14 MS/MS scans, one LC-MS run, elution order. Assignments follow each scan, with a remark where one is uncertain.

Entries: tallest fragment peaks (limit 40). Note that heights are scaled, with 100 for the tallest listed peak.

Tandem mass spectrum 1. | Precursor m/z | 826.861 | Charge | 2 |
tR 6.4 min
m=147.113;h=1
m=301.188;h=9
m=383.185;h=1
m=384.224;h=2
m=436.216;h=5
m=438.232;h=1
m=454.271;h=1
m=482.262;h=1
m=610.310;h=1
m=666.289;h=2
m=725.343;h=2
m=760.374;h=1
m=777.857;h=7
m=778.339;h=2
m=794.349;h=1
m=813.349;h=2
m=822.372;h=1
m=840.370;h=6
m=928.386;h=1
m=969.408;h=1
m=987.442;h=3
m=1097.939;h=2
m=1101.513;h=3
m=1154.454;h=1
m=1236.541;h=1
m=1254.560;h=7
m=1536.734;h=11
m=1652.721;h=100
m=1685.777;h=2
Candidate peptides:
#1 PPSTVQDDFPST[Phospho]PGK	probable, 85%
#2 PPSTVQDDFPS[Phospho]TPGK	outside chance, 10%
Modifications: phosphorylation on T12 | Theoretical neutral mass: 1651.7131 Da | Bond coverage: 9 of 14
Annotation for the leading candidate: 147.113 = y(1) | 301.188 = y(3) | 666.289 = y(6) | 813.349 = y(7) | 928.386 = y(8) | 778.339 = y(14) 2+ | 383.185 = b(4) | 482.262 = b(5) | 610.310 = b(6) | 725.343 = b(7) | 840.370 = b(8) | 987.442 = b(9) | 384.224 = y(4)-H3PO4 | 1154.454 = y(10)-NH3 | 822.372 = b(8)-H2O | 1254.560 = b(12)-H3PO4 | 1652.721 = p

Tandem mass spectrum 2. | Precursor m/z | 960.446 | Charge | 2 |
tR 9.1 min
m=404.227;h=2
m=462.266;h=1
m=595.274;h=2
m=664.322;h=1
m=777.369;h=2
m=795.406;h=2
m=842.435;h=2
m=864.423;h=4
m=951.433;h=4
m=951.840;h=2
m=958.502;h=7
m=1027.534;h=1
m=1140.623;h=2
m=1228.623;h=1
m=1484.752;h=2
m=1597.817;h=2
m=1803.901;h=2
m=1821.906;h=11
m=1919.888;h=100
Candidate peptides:
#1 HSLQESLS[Phospho]PTQEVSAAR	probable, 90%
Modifications: phosphorylation on S8 | Theoretical neutral mass: 1918.8786 Da | Bond coverage: 4 of 16
Annotation: 404.227 = y(4) | 958.502 = y(9) | 595.274 = b(5) | 795.406 = b(7) | 1027.534 = y(10)-H3PO4 | 1140.623 = y(11)-H3PO4 | 1484.752 = y(14)-H3PO4 | 1597.817 = y(15)-H3PO4 | 864.423 = b(8)-H3PO4 | 951.433 = p-H2O 2+ | 1919.888 = p

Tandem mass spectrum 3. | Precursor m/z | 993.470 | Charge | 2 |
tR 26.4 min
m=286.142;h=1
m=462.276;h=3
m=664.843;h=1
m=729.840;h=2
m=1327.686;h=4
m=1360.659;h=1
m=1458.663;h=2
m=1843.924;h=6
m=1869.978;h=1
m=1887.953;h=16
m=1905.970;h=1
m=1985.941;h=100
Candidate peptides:
#1 GVEIEPYSSLNTS[Phospho]PTRR	outside chance, 35%
#2 GVEIEPYSS[Phospho]LNTSPTRR	outside chance, 5%
#3 GVEIEPYS[Phospho]SLNTSPTRR	outside chance, 5%
Annotation for the leading candidate: 1458.663 = y(12) | 729.840 = y(12) 2+ | 286.142 = b(3) | 1985.941 = p

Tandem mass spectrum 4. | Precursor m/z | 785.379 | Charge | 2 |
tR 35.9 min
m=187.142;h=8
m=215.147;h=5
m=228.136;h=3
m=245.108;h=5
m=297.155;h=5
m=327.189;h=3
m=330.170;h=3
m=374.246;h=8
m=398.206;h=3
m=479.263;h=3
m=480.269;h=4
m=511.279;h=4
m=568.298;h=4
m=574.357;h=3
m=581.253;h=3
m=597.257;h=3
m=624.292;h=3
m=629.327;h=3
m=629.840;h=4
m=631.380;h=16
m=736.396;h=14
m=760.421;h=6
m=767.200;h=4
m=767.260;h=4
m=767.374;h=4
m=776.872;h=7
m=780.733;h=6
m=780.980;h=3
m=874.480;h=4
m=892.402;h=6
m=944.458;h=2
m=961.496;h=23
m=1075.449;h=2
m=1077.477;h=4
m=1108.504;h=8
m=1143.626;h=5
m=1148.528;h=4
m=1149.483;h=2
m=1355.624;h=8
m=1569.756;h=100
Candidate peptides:
#1 TLNS[Phospho]LSNEGSLNIK	secure, 99%
Modifications: phosphorylation on S4 | Theoretical neutral mass: 1568.7447 Da | Bond coverage: 6 of 13
Annotation: 374.246 = y(3) | 574.357 = y(5) | 631.380 = y(6) | 760.421 = y(7) | 961.496 = y(9) | 1355.624 = y(12) | 629.327 = y(12)-H3PO4 2+ | 398.206 = b(4)-H3PO4 | 187.142 = a(2) | 736.396 = p-H3PO4 2+ | 776.872 = p-NH3 2+ | 1569.756 = p

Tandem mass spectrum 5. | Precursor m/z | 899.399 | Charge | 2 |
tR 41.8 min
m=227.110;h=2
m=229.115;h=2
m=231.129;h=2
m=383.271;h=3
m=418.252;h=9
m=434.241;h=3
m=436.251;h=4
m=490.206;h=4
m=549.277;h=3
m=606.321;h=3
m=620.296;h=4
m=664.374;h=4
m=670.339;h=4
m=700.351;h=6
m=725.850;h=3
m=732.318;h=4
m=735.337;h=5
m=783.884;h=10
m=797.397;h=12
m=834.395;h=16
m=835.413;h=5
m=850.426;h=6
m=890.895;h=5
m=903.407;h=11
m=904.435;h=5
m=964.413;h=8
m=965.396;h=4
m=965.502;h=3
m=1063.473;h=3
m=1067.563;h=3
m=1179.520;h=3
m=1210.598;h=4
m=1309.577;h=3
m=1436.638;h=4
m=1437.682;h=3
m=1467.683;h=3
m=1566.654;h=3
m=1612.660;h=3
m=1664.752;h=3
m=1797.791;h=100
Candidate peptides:
#1 GKFTDADVS[Phospho]PPLQEVD	secure, 99%
Modifications: phosphorylation on S9 | Theoretical neutral mass: 1796.7870 Da | Bond coverage: 11 of 15
Annotation: 490.206 = y(4) | 700.351 = y(6) | 797.397 = y(7) | 964.413 = y(8) | 1063.473 = y(9) | 1612.660 = y(14) | 434.241 = b(4) | 549.277 = b(5) | 620.296 = b(6) | 735.337 = b(7) | 834.395 = b(8) | 1436.638 = b(13) | 1664.752 = b(15) | 965.502 = y(9)-H3PO4 | 903.407 = b(9)-H3PO4 | 1210.598 = b(12)-H3PO4 | 1467.683 = b(14)-H3PO4 | 783.884 = b(15)-H3PO4 2+ | 850.426 = p-H3PO4 2+ | 890.895 = p-NH3 2+ | 1797.791 = p | 436.251 = internal PPLQ

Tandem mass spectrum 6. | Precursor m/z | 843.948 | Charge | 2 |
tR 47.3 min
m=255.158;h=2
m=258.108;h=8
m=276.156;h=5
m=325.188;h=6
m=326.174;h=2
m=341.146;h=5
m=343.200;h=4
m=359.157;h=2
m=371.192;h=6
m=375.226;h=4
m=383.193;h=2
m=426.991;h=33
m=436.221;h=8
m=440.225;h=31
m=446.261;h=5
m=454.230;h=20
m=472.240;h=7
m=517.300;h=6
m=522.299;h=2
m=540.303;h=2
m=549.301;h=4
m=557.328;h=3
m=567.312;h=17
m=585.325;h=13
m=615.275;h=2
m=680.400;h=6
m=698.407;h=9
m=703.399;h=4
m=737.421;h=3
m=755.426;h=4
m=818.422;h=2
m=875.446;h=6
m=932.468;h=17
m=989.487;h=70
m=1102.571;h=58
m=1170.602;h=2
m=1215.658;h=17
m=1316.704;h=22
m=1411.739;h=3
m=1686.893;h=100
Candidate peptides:
#1 EGAITIIGGGDSVAAVEK	secure, 99%
Modifications: none | Theoretical neutral mass: 1685.8836 Da | Bond coverage: 13 of 17
Annotation: 276.156 = y(2) | 375.226 = y(3) | 446.261 = y(4) | 517.300 = y(5) | 703.399 = y(7) | 818.422 = y(8) | 875.446 = y(9) | 932.468 = y(10) | 989.487 = y(11) | 1102.571 = y(12) | 1215.658 = y(13) | 1316.704 = y(14) | 258.108 = b(3) | 371.192 = b(4) | 472.240 = b(5) | 585.325 = b(6) | 698.407 = b(7) | 755.426 = b(8) | 1170.602 = b(13) | 1411.739 = b(16) | 454.230 = b(5)-H2O | 567.312 = b(6)-H2O | 680.400 = b(7)-H2O | 737.421 = b(8)-H2O | 343.200 = a(4) | 557.328 = a(6) | 1686.893 = p | 359.157 = internal GDSV

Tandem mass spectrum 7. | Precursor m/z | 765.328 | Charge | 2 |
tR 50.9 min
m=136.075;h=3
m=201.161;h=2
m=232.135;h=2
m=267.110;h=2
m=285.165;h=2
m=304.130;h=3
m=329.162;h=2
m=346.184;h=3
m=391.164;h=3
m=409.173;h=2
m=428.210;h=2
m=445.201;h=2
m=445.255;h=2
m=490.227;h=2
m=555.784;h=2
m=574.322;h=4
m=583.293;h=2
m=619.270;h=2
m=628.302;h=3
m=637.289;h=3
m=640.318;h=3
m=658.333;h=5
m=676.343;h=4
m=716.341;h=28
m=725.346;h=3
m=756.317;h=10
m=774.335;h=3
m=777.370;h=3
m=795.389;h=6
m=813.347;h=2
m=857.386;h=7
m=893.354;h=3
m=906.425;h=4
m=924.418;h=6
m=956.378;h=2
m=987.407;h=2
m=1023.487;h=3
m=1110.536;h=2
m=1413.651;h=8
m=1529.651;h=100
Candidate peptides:
#1 GTYSVEHGSS[Phospho]VNGR	uncertain, 50%
#2 GTYSVEHGS[Phospho]SVNGR	uncertain, 40%
Annotation for the leading candidate: 346.184 = y(3) | 445.255 = y(4) | 756.317 = y(7) | 893.354 = y(8) | 409.173 = b(4) | 637.289 = b(6) | 774.335 = b(7) | 329.162 = y(3)-NH3 | 658.333 = y(7)-H3PO4 | 795.389 = y(8)-H3PO4 | 924.418 = y(9)-H3PO4 | 1023.487 = y(10)-H3PO4 | 1110.536 = y(11)-H3PO4 | 304.130 = b(3)-H2O | 391.164 = b(4)-H2O | 490.227 = b(5)-H2O | 619.270 = b(6)-H2O | 813.347 = b(8)-H2O | 987.407 = b(10)-H3PO4 | 716.341 = p-H3PO4 2+ | 1529.651 = p | 136.075 = Imm-Y

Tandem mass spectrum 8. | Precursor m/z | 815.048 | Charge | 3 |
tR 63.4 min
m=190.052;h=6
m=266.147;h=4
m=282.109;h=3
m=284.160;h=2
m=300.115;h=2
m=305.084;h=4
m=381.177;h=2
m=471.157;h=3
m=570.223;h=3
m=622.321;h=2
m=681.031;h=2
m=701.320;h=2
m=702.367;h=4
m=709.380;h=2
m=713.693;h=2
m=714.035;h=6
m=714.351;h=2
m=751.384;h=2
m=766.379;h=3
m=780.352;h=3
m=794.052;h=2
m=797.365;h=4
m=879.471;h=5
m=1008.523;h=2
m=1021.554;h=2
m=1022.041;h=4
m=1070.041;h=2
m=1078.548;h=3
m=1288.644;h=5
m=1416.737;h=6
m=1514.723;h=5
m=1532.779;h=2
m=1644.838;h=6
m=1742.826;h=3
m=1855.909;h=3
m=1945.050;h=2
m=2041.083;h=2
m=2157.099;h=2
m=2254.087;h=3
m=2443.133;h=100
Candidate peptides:
#1 [Acetyl]-M[Oxidation]DPSVLLDKPNS[Phospho]TRENVFSR	probable, 95%
Modifications: acetylation on the N-terminus, oxidation on M1 and phosphorylation on S12 | Theoretical neutral mass: 2442.1250 Da | Bond coverage: 8 of 19
Annotation: 622.321 = y(5) | 751.384 = y(6) | 1008.523 = y(8) | 1514.723 = y(12) | 1742.826 = y(14) | 1855.909 = y(15) | 1070.041 = y(18) 2+ | 713.693 = y(18) 3+ | 2254.087 = y(19) | 190.052 = b(1) | 305.084 = b(2) | 701.320 = b(6) | 1288.644 = y(11)-H3PO4 | 1416.737 = y(12)-H3PO4 | 766.379 = y(13)-H3PO4 2+ | 1644.838 = y(14)-H3PO4 | 879.471 = y(15)-H3PO4 2+ | 2041.083 = y(18)-H3PO4 | 1078.548 = y(19)-H3PO4 2+ | 471.157 = b(4)-H2O | 570.223 = b(5)-H2O | 2443.133 = p | 284.160 = internal PSV

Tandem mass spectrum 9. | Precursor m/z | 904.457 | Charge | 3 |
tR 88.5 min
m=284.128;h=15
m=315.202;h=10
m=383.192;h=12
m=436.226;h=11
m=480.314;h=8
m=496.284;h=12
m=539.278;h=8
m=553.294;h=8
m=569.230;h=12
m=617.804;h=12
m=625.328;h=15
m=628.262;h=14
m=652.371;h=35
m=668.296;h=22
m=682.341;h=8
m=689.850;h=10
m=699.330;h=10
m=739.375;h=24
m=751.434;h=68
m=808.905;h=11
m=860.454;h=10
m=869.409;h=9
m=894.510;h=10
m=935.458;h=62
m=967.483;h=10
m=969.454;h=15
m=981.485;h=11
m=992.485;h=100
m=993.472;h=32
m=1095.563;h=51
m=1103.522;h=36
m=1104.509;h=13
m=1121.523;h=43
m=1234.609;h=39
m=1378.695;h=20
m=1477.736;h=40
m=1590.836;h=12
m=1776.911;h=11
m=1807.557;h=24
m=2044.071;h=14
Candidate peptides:
#1 VGVDPALVSEGAPEGVIEGPAVVSS[Phospho]PAK	uncertain, 60%
#2 VGVDPALVSEGAPEGVIEGPAVVS[Phospho]SPAK	outside chance, 30%
Annotation for the leading candidate: 315.202 = y(3) | 569.230 = y(5) | 668.296 = y(6) | 935.458 = y(9) | 992.485 = y(10) | 1121.523 = y(11) | 1234.609 = y(12) | 617.804 = y(12) 2+ | 808.905 = y(16) 2+ | 539.278 = b(6) | 652.371 = b(7) | 751.434 = b(8) | 1095.563 = b(12) | 1378.695 = b(15) | 1477.736 = b(16) | 1590.836 = b(17) | 1776.911 = b(19) | 2044.071 = b(22) | 894.510 = y(10)-H3PO4 | 1103.522 = y(11)-H2O | 1104.509 = y(11)-NH3 | 383.192 = internal VDPA

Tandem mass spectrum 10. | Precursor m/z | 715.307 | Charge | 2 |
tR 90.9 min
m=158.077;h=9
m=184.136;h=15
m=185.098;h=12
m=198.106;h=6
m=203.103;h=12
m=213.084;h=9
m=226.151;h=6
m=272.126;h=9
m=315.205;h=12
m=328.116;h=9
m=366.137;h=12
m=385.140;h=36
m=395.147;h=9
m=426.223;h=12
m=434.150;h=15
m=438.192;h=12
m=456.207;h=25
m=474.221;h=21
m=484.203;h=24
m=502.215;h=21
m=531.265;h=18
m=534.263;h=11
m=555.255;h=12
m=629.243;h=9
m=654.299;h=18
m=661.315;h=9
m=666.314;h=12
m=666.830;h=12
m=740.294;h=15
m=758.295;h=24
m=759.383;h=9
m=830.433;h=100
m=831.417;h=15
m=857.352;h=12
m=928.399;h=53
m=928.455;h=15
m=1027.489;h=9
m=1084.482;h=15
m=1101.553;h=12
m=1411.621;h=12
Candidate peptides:
#1 ETDGVAVESEVS[Phospho]K	secure, 98%
Modifications: phosphorylation on S12 | Theoretical neutral mass: 1428.6021 Da | Bond coverage: 6 of 12
Annotation: 629.243 = y(5) | 758.295 = y(6) | 857.352 = y(7) | 928.399 = y(8) | 1027.489 = y(9) | 1084.482 = y(10) | 502.215 = b(5) | 315.205 = y(3)-H3PO4 | 740.294 = y(6)-H2O | 759.383 = y(7)-H3PO4 | 830.433 = y(8)-H3PO4 | 1101.553 = y(11)-H3PO4 | 213.084 = b(2)-H2O | 328.116 = b(3)-H2O | 385.140 = b(4)-H2O | 484.203 = b(5)-H2O | 654.299 = b(7)-H2O | 203.103 = a(2) | 474.221 = a(5) | 666.314 = p-H3PO4 2+

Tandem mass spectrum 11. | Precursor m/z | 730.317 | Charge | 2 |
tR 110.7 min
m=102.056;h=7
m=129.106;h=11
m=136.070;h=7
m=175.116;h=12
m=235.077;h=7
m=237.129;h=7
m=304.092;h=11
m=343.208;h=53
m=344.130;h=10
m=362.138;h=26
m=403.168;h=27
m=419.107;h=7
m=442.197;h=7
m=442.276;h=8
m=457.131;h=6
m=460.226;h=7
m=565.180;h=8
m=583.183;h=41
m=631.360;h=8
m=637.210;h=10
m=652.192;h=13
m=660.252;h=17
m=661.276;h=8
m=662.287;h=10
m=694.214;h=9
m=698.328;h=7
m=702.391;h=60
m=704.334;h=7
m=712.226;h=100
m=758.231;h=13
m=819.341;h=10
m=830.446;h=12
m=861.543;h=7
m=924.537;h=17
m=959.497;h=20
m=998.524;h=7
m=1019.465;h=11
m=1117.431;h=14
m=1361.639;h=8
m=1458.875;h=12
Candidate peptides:
#1 SM[Oxidation]S[Phospho]VEQPYVPAR	probable, 85%
#2 S[Phospho]M[Oxidation]SVEQPYVPAR	outside chance, 15%
Modifications: oxidation on M2 and phosphorylation on S3 | Theoretical neutral mass: 1458.6214 Da | Bond coverage: 7 of 11
Annotation for the leading candidate: 175.116 = y(1) | 343.208 = y(3) | 442.276 = y(4) | 702.391 = y(6) | 830.446 = y(7) | 959.497 = y(8) | 235.077 = b(2) | 758.231 = b(6) | 1117.431 = b(9) | 304.092 = b(3)-H3PO4 | 403.168 = b(4)-H3PO4 | 1019.465 = b(9)-H3PO4 | 102.056 = Imm-E

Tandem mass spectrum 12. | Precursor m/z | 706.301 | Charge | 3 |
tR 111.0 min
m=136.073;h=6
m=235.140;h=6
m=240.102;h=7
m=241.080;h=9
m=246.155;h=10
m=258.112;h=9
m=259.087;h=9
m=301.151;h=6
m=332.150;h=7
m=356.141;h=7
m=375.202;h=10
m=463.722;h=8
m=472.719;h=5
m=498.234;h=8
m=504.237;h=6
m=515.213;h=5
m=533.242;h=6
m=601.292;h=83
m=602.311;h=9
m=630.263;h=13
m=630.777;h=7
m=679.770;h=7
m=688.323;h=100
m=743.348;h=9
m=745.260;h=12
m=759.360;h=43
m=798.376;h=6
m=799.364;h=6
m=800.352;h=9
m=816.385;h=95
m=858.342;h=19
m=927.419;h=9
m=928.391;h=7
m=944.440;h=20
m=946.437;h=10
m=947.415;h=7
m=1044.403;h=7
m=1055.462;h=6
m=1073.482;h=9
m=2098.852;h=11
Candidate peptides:
#1 VYS[Phospho]NSNLGEEQGASPEEAR	uncertain, 55%
#2 VYSNS[Phospho]NLGEEQGASPEEAR	outside chance, 35%
#3 VY[Phospho]SNSNLGEEQGASPEEAR	outside chance, 5%
Annotation for the leading candidate: 246.155 = y(2) | 375.202 = y(3) | 504.237 = y(4) | 601.292 = y(5) | 301.151 = y(5) 2+ | 688.323 = y(6) | 759.360 = y(7) | 816.385 = y(8) | 944.440 = y(9) | 472.719 = y(9) 2+ | 1073.482 = y(10) | 745.260 = b(6) | 858.342 = b(7) | 1044.403 = b(9) | 798.376 = y(8)-H2O | 799.364 = y(8)-NH3 | 927.419 = y(9)-NH3 | 463.722 = y(9)-H2O 2+ | 1055.462 = y(10)-H2O | 533.242 = b(5)-H3PO4 | 946.437 = b(9)-H3PO4 | 235.140 = a(2) | 136.073 = Imm-Y

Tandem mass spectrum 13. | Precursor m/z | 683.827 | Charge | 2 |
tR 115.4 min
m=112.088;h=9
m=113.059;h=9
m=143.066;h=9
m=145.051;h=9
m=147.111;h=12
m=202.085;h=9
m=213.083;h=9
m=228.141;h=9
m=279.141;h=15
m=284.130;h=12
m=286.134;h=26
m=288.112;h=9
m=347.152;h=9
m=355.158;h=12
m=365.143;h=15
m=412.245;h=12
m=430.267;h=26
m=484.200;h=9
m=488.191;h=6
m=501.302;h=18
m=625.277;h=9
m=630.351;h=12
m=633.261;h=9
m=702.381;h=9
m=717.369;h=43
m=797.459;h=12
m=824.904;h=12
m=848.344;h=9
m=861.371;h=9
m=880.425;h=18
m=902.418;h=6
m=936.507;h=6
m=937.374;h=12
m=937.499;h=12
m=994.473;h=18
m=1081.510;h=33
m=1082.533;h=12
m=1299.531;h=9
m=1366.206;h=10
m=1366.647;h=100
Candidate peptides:
#1 DGLSNYSEAPSVK	secure, 99%
Modifications: none | Theoretical neutral mass: 1365.6412 Da | Bond coverage: 8 of 12
Annotation: 147.111 = y(1) | 430.267 = y(4) | 501.302 = y(5) | 630.351 = y(6) | 717.369 = y(7) | 880.425 = y(8) | 994.473 = y(9) | 1081.510 = y(10) | 286.134 = b(3) | 937.374 = b(9) | 412.245 = y(4)-H2O | 355.158 = b(4)-H2O | 633.261 = b(6)-NH3 | 848.344 = b(8)-H2O | 365.143 = internal SNY

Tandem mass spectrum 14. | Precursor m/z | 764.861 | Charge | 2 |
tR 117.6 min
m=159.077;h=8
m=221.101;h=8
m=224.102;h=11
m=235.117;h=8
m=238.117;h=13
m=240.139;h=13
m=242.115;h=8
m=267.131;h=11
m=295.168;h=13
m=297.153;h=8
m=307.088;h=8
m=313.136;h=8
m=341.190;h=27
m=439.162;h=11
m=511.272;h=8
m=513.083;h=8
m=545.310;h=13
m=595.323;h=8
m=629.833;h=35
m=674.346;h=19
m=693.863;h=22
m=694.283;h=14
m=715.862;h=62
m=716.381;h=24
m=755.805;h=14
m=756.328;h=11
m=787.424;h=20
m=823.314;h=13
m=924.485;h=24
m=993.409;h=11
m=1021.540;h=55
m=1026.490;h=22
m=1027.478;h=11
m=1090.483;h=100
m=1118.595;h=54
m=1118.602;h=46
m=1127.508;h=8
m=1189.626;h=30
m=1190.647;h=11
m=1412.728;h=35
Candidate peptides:
#1 ATS[Phospho]APPHLEELQR	probable, 95%
#2 AT[Phospho]SAPPHLEELQR	outside chance, 5%
Modifications: phosphorylation on S3 | Theoretical neutral mass: 1527.7083 Da | Bond coverage: 7 of 12
Annotation for the leading candidate: 545.310 = y(4) | 674.346 = y(5) | 787.424 = y(6) | 924.485 = y(7) | 1021.540 = y(8) | 511.272 = y(8) 2+ | 1118.595 = y(9) | 1189.626 = y(10) | 595.323 = y(10) 2+ | 629.833 = y(11)-H3PO4 2+ | 242.115 = b(3)-H3PO4 | 715.862 = p-H3PO4 2+ | 235.117 = internal PH

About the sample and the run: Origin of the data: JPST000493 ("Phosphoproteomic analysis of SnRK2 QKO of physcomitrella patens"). Phosphopeptide analysis by LC-MS/MS on a TripleTOF 5600; identification with Mascot and label-free quantification with Skyline. Recorded for this sample: organism: Physcomitrella patens. enzyme=trypsin. MS/MS acquired on TripleTOF 5600.